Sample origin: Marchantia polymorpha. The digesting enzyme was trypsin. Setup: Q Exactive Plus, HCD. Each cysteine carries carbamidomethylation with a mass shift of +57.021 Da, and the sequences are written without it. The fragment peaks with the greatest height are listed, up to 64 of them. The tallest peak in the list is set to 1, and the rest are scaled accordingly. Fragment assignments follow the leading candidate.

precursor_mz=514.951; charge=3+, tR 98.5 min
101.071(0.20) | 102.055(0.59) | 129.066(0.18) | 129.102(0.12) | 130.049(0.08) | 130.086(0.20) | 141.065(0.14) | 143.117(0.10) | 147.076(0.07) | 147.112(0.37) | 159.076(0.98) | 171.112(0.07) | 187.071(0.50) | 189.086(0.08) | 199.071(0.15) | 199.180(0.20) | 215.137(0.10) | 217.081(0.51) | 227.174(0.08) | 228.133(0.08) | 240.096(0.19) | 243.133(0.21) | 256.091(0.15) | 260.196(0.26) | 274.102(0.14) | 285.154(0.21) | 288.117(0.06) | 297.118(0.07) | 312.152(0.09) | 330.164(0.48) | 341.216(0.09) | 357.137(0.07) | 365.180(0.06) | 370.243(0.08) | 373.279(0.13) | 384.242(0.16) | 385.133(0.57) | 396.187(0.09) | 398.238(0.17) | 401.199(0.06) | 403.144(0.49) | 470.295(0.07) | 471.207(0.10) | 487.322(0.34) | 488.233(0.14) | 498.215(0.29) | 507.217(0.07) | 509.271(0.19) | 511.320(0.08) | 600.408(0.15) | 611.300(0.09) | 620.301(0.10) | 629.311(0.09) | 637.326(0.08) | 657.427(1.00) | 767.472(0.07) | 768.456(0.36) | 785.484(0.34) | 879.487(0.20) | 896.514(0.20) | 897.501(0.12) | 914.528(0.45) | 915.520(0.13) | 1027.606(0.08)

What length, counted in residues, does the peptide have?
14 residues long.

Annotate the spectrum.
147.112 (y1 +K), 260.196 (y2 +L), 373.279 (y3 +L), 487.322 (y4 +N), 600.408 (y5 +L), 657.427 (y6 +G), 785.484 (y7 +Q), 914.528 (y8 +E), 1027.606 (y9 +I), 187.071 (b2 +DA), 274.102 (b3 +S), 403.144 (b4 +E), 629.311 (b6 +LI), 129.102 (y1-H2O), 130.086 (y1-NH3), 470.295 (y4-NH3), 768.456 (y7-NH3), 896.514 (y8-H2O), 897.501 (y8-NH3), 256.091 (b3-H2O), 385.133 (b4-H2O), 498.215 (b5-H2O), 611.300 (b6-H2O), 159.076 (a2), 509.271 (parent-NH3^3), 143.117 (internal GL-CO), 171.112 (internal GL), 189.086 (internal SE-CO), 199.071 (internal SE-H2O), 199.180 (internal LI-CO), 215.137 (internal EL-CO), 217.081 (internal SE), 227.174 (internal LI), 228.133 (internal LN), 243.133 (internal EL), 285.154 (internal GLN), 288.117 (internal ASE), 312.152 (internal SEL-H2O), 330.164 (internal SEL), 341.216 (internal LNL), 398.238 (internal GLNL), 401.199 (internal ASEL), 101.071 (imm. Q), 102.055 (imm. E)

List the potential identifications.
DASELIEQGLNLLK, probability 0.99

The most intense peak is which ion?
Ion y6 is the peak at m/z 657.427: the last 6 residues (GLNLLK), charge 1+.

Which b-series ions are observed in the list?
b2, b3, b4 and b6.